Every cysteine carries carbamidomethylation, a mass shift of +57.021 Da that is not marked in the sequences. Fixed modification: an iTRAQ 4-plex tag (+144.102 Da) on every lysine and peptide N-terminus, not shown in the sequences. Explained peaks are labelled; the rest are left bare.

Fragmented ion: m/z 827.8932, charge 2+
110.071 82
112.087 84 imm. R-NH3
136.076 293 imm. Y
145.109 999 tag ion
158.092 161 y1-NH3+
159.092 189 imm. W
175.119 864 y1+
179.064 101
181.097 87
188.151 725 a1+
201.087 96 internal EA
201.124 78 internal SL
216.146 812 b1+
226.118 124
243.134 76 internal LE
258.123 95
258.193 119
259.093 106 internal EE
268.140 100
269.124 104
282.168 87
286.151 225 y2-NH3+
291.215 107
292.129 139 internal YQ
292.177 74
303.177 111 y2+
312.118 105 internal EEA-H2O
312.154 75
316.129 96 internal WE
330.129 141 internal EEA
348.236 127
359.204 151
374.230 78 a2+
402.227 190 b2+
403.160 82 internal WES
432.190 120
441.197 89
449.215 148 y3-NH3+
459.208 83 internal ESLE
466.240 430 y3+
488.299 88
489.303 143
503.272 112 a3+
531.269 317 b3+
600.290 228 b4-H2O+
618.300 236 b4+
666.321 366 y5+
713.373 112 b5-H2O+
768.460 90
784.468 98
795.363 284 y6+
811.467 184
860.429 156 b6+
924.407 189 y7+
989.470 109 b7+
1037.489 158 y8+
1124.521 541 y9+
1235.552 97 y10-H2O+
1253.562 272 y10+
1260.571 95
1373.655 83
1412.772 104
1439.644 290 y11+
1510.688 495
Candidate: AWESLEEAEYQR
How sure: 0.99
Not ruled out: nothing close
Mods: only the fixed ones; Explained intensity: 76%; Bonds covered: 10 of 11; Neutral mass: 1653.772 Da; Order taken from the database: A8-E9

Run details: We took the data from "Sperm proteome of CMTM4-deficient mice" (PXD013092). The sample was obtained from Mus musculus. Conditions of this sample: material: sperm; itraq mix: Cmtm4 knockout and wild type. For digestion, trypsin was used. Acquisition instrument: Q Exactive.